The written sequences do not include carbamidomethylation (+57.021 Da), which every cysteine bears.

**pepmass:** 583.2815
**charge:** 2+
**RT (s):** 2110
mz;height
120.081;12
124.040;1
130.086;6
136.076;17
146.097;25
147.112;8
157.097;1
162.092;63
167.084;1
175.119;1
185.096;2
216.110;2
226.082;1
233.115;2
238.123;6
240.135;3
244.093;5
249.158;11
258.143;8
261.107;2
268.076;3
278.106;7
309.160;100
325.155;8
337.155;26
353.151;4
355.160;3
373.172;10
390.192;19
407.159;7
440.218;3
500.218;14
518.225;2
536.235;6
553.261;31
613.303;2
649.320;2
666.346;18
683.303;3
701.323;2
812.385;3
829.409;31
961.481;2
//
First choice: (+26)-FYYIYNEK
Chance of being right: 0.85
Also possible: none of these (0.15)
Monoisotopic mass: 1164.5492 Da | Explained intensity: 69% | Bonds covered: 4 of 7 | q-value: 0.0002 | Protein: Complement C3 (C3, P01024) | Residues: 242-249 | Protein's organism: Homo sapiens | Precursor neutral mass: 1164.548 Da | Order taken from the database: F1-Y2, Y5-E7
Ion assignments:
120.081 imm F
130.086 y1-NH3
136.076 imm Y
146.097 a1
147.112 y1
226.082 int. NE-H2O
244.093 int. NE
258.143 y2-H2O
309.160 a2
337.155 b2
373.172 y3-NH3
407.159 int. YNE
440.218 int. YYI
500.218 b3
536.235 y4-NH3
553.261 y4
613.303 b4
649.320 y5-NH3
666.346 y5
812.385 y6-NH3
829.409 y6

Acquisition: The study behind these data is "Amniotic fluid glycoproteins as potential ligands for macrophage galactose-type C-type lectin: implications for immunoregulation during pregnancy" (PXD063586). organism=Homo sapiens. Conditions of this sample: material: amniotic fluid. Enzyme: trypsin. The spectra were recorded on Orbitrap Exploris 480.